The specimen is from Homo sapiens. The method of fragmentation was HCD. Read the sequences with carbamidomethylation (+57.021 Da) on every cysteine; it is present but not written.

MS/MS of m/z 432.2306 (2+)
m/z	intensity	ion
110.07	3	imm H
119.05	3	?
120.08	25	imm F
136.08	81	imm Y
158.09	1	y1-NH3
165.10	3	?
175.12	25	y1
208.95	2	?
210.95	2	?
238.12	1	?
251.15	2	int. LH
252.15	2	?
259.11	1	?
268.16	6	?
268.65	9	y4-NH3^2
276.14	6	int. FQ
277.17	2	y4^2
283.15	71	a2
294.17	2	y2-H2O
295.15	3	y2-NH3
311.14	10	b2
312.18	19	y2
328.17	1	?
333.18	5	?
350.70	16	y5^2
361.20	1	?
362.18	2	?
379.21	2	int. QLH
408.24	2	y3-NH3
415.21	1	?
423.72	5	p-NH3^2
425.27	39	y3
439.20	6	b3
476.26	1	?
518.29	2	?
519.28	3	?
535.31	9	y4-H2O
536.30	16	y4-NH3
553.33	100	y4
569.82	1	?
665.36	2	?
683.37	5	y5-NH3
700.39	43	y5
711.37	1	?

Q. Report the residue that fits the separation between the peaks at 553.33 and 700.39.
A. Taking the difference yields 147.06, in agreement with phenylalanine (F), residue mass 147.07.

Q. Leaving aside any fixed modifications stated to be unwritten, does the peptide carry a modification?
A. None to report.

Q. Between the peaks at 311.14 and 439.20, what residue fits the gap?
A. Here the gap is 128.06, a match for glutamine (Q) with its residue mass of 128.06.

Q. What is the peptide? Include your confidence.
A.
1. YFQLHR 0.99

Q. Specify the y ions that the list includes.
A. y1, y2, y3, y4 and y5.

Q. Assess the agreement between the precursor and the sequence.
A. Computed m/z 432.2298, giving +1.9 ppm error.